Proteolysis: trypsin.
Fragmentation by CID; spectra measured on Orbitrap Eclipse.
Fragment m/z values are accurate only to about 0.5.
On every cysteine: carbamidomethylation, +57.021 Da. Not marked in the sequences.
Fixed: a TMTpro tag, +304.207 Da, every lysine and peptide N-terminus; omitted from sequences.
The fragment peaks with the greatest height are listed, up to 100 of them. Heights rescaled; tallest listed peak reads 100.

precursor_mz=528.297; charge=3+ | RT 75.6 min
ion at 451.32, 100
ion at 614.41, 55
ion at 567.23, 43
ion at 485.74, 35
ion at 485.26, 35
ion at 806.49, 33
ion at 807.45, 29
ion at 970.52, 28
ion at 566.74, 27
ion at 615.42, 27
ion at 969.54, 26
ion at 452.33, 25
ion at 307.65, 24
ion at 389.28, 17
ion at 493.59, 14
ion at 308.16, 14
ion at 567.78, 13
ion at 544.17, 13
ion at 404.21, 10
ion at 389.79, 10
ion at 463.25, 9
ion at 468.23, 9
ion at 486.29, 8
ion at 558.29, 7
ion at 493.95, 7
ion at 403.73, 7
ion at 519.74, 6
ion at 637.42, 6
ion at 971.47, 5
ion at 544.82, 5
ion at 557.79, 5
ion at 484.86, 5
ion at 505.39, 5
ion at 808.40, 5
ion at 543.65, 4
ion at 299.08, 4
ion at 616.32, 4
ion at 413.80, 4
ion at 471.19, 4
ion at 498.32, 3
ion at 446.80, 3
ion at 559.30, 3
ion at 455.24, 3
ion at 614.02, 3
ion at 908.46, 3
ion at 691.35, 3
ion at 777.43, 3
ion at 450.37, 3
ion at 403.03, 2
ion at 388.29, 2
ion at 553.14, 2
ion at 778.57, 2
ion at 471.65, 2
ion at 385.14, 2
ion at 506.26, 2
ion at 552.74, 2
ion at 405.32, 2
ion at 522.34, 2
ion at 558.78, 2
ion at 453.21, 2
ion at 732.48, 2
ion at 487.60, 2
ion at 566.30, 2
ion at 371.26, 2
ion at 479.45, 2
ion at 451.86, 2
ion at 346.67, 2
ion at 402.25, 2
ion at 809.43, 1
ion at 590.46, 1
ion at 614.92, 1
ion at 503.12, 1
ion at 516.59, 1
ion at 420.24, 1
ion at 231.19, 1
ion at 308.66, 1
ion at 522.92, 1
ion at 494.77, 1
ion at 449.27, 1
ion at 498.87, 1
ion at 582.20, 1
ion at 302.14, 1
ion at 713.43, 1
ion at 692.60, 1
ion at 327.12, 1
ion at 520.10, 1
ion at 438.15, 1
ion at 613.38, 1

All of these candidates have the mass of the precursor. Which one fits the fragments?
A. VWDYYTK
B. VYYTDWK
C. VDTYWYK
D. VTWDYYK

D
Matched b and y ion counts: 4 for A, 5 for B, 7 for C and 12 for D.

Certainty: 99%
Fragment assignments: y_2++ (307.65) | y_3++ (389.28) | b_4++ (403.73) | y_4++ (446.80) | y_1 (451.32) | b_5++ (485.74) | b_2 (505.39) | b_6++ (567.23) | y_2 (614.41) | b_3 (691.35) | y_3 (777.43) | b_4 (806.49) | b_5 (969.54)